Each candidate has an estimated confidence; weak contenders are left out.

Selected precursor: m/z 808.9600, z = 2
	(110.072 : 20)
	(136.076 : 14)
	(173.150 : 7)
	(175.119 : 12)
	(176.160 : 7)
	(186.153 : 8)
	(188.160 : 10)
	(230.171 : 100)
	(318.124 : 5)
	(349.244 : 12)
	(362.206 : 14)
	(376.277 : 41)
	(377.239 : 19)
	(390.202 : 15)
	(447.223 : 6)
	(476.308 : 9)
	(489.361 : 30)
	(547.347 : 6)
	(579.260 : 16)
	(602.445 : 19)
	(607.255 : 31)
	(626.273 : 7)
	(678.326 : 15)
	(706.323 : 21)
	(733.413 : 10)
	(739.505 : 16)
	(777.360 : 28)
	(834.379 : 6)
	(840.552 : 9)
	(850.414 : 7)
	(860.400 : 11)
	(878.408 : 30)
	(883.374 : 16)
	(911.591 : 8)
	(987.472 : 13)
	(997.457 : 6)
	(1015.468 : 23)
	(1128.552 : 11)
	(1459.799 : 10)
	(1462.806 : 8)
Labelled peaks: 376.28 y1 +K[TMT6plex]; 489.36 y2 +L; 602.45 y3 +L; 739.51 y4 +H; 840.55 y5 +T; 911.59 y6 +A; 390.20 b1 +[TMT6plex]-C[Carbamidomethyl]; 447.22 b2 +G; 607.26 b3 +C[Carbamidomethyl]; 706.32 b4 +V; 777.36 b5 +A; 878.41 b6 +T; 1015.47 b7 +H; 1128.55 b8 +L; 860.40 b6-H2O; 997.46 b7-H2O; 362.21 a1; 579.26 a3; 678.33 a4; 850.41 a6; 987.47 a7; 110.07 Imm-H; 230.17 tag ion
Hits:
- [TMT6plex]-C[Carbamidomethyl]GC[Carbamidomethyl]VATHLLK[TMT6plex] | confident, 99%
Calculated monoisotopic mass: 1615.8944 Da | Share of listed intensity explained: 75% | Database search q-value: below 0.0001 | Protein: Titin (Ttn, A2ASS6) | Neutral mass: 1615.905 Da | Residues whose order the peaks leave open: none
Probably co-isolated: [TMT6plex]-FVAADAGEYQC[Carbamidomethyl]R (2+, m/z 808.39): 175.12 y1; 476.31 b2; 547.35 b3; 626.27 y4; 733.41 b5; 883.37 y7

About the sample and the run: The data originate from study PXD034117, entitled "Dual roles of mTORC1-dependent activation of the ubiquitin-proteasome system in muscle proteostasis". Sample from Mus musculus. Conditions of this sample: material: skeletal muscle. The proteins were cleaved with trypsin. Data were collected on Q Exactive HF.